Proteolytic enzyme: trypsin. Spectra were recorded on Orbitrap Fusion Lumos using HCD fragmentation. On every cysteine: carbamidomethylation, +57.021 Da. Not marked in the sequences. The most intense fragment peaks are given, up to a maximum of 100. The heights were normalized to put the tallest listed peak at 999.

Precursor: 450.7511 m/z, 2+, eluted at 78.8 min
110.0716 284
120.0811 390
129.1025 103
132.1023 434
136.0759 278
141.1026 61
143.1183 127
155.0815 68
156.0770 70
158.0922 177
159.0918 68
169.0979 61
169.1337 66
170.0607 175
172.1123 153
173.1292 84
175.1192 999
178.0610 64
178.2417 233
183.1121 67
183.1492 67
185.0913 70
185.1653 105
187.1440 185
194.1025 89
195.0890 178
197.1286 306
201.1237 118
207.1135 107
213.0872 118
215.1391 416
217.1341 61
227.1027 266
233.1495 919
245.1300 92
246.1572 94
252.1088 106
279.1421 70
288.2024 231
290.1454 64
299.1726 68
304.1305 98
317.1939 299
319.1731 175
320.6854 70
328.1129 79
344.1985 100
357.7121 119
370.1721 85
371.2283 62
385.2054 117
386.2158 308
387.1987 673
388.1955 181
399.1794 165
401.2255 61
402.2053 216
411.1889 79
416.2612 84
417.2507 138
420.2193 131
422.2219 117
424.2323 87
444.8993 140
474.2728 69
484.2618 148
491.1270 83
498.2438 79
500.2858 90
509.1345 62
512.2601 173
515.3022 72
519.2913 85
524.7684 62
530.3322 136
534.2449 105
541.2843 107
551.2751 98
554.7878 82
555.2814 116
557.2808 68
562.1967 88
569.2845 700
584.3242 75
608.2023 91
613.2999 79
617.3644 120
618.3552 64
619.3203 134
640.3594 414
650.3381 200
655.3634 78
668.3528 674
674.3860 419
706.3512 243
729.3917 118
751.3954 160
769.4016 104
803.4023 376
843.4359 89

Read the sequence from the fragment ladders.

The neutral mass calculated from the precursor m/z 450.7511 and charge 2+ is 899.488 Da.

b series, read from the N-terminus, starting from a proton (1.007):
b2 195.0890: +194.0817 = a gap consistent with G + H
b3 252.1088: +57.0198 = G
b4 399.1794: +147.0706 = F
b5 512.2601: +113.0807 = L/I
b6 569.2845: +57.0244 = G
b7 668.3528: +99.0683 = V
b8 769.4016: +101.0488 = T
Beyond the last b ion, up to the whole peptide (MH+, less water): 113.08 = L/I

What the steps support is [194.0817 Da]GFLGVTL; they leave the rest open. Read L as L or I.

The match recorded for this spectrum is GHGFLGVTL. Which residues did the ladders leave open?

194.0817 = GH (calculated 194.080)
The peptide's calculated mass is 899.487 Da.

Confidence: 99%
Peak labels: 132.1023 (y1), 233.1495 (y2), 195.0890 (b2), 252.1088 (b3), 399.1794 (b4), 512.2601 (b5), 569.2845 (b6), 668.3528 (b7), 769.4016 (b8), 385.2054 (b8^2+), 215.1391 (y2-H2O), 371.2283 (y4-H2O), 551.2751 (b6-H2O), 650.3381 (b7-H2O), 751.3954 (b8-H2O), 640.3594 (a7), 417.2507 (int. FLGV), 110.0716 (imm. H), 120.0811 (imm. F)